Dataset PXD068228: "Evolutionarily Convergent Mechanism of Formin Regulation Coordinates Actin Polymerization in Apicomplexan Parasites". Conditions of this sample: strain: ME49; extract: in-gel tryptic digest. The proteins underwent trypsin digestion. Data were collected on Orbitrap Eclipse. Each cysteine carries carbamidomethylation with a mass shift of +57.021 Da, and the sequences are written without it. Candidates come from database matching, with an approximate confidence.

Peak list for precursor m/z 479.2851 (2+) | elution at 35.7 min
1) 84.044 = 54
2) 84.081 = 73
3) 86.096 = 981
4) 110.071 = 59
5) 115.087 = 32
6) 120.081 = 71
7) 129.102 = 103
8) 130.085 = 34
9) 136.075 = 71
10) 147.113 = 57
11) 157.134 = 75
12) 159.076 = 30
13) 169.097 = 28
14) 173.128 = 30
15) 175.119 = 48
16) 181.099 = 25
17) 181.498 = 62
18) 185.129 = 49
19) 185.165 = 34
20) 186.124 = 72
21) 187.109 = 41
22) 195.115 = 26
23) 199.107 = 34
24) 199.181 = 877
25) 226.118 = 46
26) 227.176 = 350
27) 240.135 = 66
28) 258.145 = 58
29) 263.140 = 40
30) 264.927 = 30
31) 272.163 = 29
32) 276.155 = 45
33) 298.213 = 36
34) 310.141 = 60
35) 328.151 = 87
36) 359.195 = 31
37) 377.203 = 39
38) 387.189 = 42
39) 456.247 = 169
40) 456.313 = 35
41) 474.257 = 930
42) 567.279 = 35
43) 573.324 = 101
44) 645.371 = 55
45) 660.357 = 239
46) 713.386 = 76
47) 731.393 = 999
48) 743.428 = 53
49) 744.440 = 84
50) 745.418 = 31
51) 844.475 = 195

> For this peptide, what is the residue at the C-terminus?
That is lysine (K).

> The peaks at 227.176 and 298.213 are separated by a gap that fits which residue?
The gap is 71.037, which matches alanine (A), residue mass 71.037.

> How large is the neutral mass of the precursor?
M = (m/z − 1.00728) × 2 = 956.556 Da.

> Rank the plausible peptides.
LLASVPTEK
Reliability: 99%
Close rivals: nothing close

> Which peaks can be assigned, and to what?
Imm-E-18 = 84.044, Imm-K-17 = 84.081, Imm-L/I = 86.096, y1-18 = 129.102, y1-17 = 130.085, y1 = 147.113, int. LA-28 = 157.134, int. AS = 159.076, int. SV-18 = 169.097, int. PT-18 = 181.099, int. LA = 185.129, int. SV = 187.109, int. PT = 199.107, a2 = 199.181, b2 = 227.176, y2-18 = 258.145, int. LAS = 272.163, y2 = 276.155, b3 = 298.213, int. PTE-18 = 310.141, int. PTE = 328.151, y3-18 = 359.195, y3 = 377.203, y4-18 = 456.247, y4 = 474.257, y5 = 573.324, y6 = 660.357, y7-18 = 713.386, y7 = 731.393, y8 = 844.475

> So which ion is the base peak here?
For m/z 731.393, the assignment is y7: the last 7 residues (ASVPTEK), charge 1+.

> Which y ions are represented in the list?
y1, y2, y3, y4, y5, y6, y7 and y8.